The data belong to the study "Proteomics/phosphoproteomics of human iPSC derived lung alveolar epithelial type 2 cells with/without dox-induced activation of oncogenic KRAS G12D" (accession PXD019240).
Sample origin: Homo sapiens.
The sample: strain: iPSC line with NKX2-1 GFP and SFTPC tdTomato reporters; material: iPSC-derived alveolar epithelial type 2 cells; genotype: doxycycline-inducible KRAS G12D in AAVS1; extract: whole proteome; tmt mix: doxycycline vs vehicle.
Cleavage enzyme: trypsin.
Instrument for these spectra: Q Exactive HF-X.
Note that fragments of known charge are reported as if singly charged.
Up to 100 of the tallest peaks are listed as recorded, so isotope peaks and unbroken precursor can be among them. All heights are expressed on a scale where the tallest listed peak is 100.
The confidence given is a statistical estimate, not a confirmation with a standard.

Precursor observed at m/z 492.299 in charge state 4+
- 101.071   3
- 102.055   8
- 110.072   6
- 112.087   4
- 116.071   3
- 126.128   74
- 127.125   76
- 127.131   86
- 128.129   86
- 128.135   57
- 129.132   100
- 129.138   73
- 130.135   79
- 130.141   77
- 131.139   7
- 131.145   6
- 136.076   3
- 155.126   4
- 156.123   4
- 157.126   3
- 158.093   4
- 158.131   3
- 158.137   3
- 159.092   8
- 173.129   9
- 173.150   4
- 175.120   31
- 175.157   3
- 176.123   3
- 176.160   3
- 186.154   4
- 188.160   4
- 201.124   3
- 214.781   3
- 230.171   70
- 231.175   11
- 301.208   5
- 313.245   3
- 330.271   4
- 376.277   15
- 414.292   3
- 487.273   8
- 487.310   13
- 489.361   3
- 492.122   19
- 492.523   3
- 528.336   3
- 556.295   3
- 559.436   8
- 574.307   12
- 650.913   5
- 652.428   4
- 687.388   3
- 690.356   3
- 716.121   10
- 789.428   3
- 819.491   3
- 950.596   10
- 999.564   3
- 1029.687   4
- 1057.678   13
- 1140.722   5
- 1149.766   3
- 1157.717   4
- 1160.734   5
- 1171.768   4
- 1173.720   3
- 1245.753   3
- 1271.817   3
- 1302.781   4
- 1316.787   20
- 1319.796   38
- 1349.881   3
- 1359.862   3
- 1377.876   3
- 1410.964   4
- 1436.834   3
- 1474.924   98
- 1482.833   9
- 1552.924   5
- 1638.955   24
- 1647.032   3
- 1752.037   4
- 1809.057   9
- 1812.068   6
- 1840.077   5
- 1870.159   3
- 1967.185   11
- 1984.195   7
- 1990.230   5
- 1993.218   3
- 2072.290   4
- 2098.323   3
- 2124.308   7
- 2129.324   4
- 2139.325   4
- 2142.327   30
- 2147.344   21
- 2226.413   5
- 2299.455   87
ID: (tmt)-K(tmt)HSRPIVTVWER - high, 90%
Monoisotopic mass: 1965.1678 Da; Matched intensity: 58%; Bond coverage: 5 of 11; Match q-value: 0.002; Source protein: Regulation of nuclear pre-mRNA domain-containing protein 1A (RPRD1A, Q96P16); Protein's organism: Homo sapiens; Observed mass: 1965.167 Da
Marked peaks: 102.055 imm. E, 110.072 imm. H, 112.087 imm. R-NH3, 126.128 reporter ion, 127.125 reporter ion, 127.131 reporter ion, 128.129 reporter ion, 128.135 reporter ion, 129.132 reporter ion, 129.138 reporter ion, 130.135 reporter ion, 130.141 reporter ion, 131.139 reporter ion, 131.145 reporter ion, 158.093 y1-NH3, 159.092 imm. W, 175.120 y1, 176.123 y1+i, 230.171 intact tag, 231.175 intact tag+i, 559.436 a1, 690.356 y5, 789.428 y6, 950.596 b4-NH3, 999.564 y8, 1160.734 b6-NH3, 1349.881 a8, 1359.862 b8-H2O, 1377.876 b8